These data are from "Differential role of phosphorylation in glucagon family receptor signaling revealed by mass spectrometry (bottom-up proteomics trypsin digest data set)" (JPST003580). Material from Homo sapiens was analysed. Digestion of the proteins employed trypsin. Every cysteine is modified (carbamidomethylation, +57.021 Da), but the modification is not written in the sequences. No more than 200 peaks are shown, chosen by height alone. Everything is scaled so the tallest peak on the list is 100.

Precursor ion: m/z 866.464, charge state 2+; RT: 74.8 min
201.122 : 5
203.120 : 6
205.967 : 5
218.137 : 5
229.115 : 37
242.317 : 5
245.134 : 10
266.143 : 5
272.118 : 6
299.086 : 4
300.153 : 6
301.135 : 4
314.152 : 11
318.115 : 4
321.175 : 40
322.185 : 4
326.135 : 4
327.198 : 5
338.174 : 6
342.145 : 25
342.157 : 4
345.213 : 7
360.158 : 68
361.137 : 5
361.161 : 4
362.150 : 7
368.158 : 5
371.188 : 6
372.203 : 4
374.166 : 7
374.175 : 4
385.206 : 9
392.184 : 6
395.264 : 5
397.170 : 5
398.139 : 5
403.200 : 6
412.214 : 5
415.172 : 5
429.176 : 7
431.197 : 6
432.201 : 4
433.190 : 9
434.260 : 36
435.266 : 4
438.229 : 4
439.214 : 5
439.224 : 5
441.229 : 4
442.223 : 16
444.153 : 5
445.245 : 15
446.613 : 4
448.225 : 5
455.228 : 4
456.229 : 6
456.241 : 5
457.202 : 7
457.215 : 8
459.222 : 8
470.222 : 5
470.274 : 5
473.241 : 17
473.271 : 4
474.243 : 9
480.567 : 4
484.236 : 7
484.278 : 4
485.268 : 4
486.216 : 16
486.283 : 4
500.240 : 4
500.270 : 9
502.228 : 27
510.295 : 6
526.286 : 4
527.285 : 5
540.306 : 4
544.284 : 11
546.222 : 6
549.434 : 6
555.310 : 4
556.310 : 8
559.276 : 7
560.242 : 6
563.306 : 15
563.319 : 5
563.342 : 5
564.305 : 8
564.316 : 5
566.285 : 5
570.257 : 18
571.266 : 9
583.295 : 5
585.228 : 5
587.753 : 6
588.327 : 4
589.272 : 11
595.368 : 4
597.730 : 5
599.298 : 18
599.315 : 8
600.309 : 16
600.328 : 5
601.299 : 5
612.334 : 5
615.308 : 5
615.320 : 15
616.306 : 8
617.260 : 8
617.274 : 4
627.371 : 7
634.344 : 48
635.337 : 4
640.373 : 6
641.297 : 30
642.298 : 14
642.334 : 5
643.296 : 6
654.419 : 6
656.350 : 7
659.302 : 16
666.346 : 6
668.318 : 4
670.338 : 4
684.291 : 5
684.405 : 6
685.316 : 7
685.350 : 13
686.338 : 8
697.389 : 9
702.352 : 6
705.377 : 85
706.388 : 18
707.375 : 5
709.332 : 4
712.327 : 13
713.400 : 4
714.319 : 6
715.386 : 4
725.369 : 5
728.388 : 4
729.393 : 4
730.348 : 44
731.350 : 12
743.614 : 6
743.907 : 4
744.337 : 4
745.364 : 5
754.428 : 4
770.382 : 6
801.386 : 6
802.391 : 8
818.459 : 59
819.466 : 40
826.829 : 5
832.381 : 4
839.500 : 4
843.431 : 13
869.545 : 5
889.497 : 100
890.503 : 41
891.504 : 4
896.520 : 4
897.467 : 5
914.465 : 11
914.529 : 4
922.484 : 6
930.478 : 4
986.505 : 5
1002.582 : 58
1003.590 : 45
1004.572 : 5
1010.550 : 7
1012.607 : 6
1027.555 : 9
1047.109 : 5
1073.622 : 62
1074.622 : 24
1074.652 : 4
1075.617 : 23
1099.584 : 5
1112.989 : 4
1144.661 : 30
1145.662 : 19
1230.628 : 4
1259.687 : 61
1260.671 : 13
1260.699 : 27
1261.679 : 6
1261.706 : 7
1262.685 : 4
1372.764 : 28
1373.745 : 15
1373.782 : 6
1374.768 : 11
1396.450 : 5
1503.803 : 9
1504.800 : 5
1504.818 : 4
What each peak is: 321.175 [y(3) +SSK]; 434.260 [y(4) +I]; 563.306 [y(5) +E]; 634.344 [y(6) +A]; 705.377 [y(7) +A]; 818.459 [y(8) +L]; 889.497 [y(9) +A]; 445.245 [y(9)++]; 1002.582 [y(10) +L]; 1073.622 [y(11) +A]; 1144.661 [y(12) +A]; 1259.687 [y(13) +D]; 1372.764 [y(14) +L]; 1503.803 [y(15) +M]; 229.115 [b(2) +EV]; 360.158 [b(3) +M]; 473.241 [b(4) +L]; 659.302 [b(6) +DA]; 730.348 [b(7) +A]; 843.431 [b(8) +L]; 914.465 [b(9) +A]; 1027.555 [b(10) +L]; 743.907 [y(15)-NH3++]; 342.145 [b(3)-H2O]; 455.228 [b(4)-H2O]; 570.257 [b(5)-H2O]; 641.297 [b(6)-H2O]; 712.327 [b(7)-H2O]; 201.122 [a(2)]; 702.352 [a(7)]; 300.153 [int. LDA]; 385.206 [int. LAAE]; 431.197 [int. MLDA]; 361.161 [b(3) iso1]; 435.266 [y(4) iso1]; 474.243 [b(4) iso1]; 564.305 [y(5) iso1]; 642.298 [b(6)-H2O iso1]; 643.296 [b(6)-H2O iso2]; 731.350 [b(7) iso1]; 819.466 [y(8) iso1]; 890.503 [y(9) iso1]; 891.504 [y(9) iso2]; 1003.590 [y(10) iso1]; 1074.622 [y(11) iso1]; 1075.617 [y(11) iso2]; 1145.662 [y(12) iso1]; 1260.699 [y(13) iso1]; 1261.706 [y(13) iso2]; 1504.800 [y(15) iso1]; 1504.818 [y(15) iso1]
Top hit: EVMLDAALALAAEISSK
Chance of being right: 0.99
Other contenders: nothing close
Modifications: none; Formula: C75H130N18O26S; Bonds covered: 13 of 16; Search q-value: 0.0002